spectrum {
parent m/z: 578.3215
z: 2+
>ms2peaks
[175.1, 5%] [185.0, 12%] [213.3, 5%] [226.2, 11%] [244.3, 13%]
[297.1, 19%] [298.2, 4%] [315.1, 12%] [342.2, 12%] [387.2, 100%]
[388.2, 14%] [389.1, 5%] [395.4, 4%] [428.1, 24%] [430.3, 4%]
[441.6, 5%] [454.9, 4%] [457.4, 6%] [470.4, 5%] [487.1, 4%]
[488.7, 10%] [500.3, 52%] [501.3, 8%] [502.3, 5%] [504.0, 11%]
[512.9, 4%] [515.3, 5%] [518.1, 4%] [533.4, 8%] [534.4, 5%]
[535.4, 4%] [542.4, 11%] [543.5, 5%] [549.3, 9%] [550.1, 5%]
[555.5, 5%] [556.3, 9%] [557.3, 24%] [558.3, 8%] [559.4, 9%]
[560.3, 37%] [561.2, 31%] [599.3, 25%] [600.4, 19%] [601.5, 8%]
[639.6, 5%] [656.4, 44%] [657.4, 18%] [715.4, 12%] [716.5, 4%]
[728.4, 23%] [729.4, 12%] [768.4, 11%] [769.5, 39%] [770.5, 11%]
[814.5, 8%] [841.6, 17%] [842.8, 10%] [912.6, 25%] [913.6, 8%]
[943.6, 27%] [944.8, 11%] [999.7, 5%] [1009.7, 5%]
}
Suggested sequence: (+57.02)-VSALEVLPDR
P(correct): 0.90
Also possible: none found
Modified residues: carbamidomethylation on the N-terminus
Chemical formula: C50H86N14O17
Calculated mass: 1154.6295 Da
Precursor mass error: -0.9 ppm
Matched intensity: 60%
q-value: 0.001
Protein match: Spindlin-1 (Spin1, Q61142)
Protein's organism: Mus musculus
Precursor neutral mass: 1154.628 Da
Ion assignments: {"175.1": "y1", "226.2": "b2-H2O", "244.3": "b2", "297.1": "b3-H2O", "315.1": "b3", "387.2": "y3", "388.2": "y3 iso1", "428.1": "b4", "500.3": "y4", "501.3": "y4 iso1", "557.3": "b5", "558.3": "b5 iso1", "599.3": "y5", "656.4": "b6", "657.4": "b6 iso1", "728.4": "y6", "729.4": "y6 iso1", "769.5": "b7", "770.5": "b7 iso1", "841.6": "y7", "842.8": "y7 iso1", "912.6": "y8", "913.6": "y8 iso1", "999.7": "y9"}

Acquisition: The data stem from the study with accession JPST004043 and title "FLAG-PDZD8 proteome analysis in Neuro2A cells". Sample: Mus musculus. Recorded for this sample: strain: Neuro2A; material: anti-FLAG immunoprecipitate from whole cell extract; extract: anti-FLAG affinity purification, SDS-PAGE. Enzyme: trypsin. Instrument = LTQ Orbitrap. MS2 resolution: low (0.5 m/z tolerance).